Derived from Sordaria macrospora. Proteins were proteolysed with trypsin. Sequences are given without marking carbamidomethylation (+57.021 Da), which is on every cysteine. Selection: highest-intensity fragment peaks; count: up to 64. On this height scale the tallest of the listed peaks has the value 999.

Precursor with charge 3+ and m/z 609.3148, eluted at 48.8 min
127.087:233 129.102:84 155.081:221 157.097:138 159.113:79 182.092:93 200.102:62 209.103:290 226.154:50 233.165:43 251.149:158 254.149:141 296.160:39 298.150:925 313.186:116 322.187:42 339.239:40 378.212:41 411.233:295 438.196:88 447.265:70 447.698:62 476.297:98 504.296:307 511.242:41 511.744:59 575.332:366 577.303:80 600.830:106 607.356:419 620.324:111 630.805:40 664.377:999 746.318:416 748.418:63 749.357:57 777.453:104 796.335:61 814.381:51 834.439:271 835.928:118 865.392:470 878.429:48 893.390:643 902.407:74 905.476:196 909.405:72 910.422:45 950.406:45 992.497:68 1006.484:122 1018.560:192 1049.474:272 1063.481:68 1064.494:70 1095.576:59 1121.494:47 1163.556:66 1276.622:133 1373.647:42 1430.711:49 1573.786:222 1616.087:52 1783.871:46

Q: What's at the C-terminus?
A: Alanine [A].

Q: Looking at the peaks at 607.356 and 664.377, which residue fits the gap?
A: Between the peaks lies a gap of 57.021, matching glycine (G), for which the residue mass is 57.021.

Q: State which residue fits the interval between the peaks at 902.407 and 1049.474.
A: Gap of 147.067 observed, consistent with residue mass 147.068 for phenylalanine (F).

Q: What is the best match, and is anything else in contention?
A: VGPPQDHGNFIGPVIHAA
Certainty: 99%
Also possible: none close

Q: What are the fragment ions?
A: a2 (129.102), b2 (157.097), a3 (226.154), b3 (254.149), y3 (298.150), internal-IHA (322.187), y4 (411.233), internal-PPQD (438.196), y6 (607.356), y7 (664.377), y8 (777.453), b9 (902.407), b10 (1049.474), y11 (1095.576)

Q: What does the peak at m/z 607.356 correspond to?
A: m/z 607.356 is y6: the last 6 residues (PVIHAA), charge 1+.